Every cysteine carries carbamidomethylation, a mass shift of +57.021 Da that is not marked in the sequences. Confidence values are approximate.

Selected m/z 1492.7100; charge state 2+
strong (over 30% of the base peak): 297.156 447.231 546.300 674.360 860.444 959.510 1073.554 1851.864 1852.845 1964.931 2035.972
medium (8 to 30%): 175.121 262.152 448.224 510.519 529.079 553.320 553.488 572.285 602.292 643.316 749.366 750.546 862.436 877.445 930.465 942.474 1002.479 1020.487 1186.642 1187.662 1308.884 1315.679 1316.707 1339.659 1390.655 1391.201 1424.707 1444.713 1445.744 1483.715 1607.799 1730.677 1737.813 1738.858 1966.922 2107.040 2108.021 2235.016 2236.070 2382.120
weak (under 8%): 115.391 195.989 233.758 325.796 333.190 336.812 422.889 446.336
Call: GFTPAQFQ(+0.98)AALDEYEELNVWQVNASR
Chance of being right: 98%
Modified residues: deamidation on Q8
Formula: C134H194N34O44
Monoisotopic mass: 2983.3988 Da
Explained intensity: 65%
Protein: DNA replication licensing factor MCM7 (MCM7, P33993)
Protein positions: 688-713
Residues the ladder does not order: G1-F2, T3-Q6, D12-E13
Peak labels: 175.121: y1; 262.152: y2; 333.190: y3; 447.231: y4; 546.300: y5; 674.360: y6; 860.444: y7; 959.510: y8; 1073.554: y9; 1186.642: y10; 1315.679: y11; 1444.713: y12; 1607.799: y13; 1851.864: y15; 1964.931: y16; 2035.972: y17; 2107.040: y18; 2236.070: y19; 1390.655: y24^2+; 602.292: b6; 749.366: b7; 1020.487: b10; 942.474: y8-17; 1002.479: b10-18; 1483.715: prec-18^2+; 297.156: internal PAQ

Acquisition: Species of origin: Homo sapiens. Digested with trypsin. Fragmentation type: HCD.